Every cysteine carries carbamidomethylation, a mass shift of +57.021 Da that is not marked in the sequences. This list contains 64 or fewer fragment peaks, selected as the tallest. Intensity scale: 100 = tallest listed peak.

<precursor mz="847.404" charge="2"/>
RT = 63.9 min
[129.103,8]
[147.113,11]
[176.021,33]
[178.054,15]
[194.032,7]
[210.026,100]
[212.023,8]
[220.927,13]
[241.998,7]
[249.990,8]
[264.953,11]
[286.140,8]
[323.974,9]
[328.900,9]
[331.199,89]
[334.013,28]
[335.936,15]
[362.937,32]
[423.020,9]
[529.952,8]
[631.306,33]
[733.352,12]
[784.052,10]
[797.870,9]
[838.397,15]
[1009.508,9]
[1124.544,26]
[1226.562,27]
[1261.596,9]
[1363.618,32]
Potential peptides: {"VEGFHDNALNEHPSK": "confident"}
Formula: C73H108N22O25
Share of listed intensity explained: 47%
Bond coverage: 9 of 14
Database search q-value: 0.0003
Precursor neutral mass: 1692.793 Da
Matched peaks: 147.113 = y1, 331.199 = y3, 1009.508 = y9, 1124.544 = y10, 1261.596 = y11, 631.306 = y11^2+, 733.352 = y13^2+, 797.870 = y14^2+, 286.140 = b3, 1226.562 = b11, 1363.618 = b12, 129.103 = y1-H2O, 838.397 = precursor-H2O^2+

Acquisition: Cleavage enzyme: trypsin. Analysis was carried out on Q Exactive.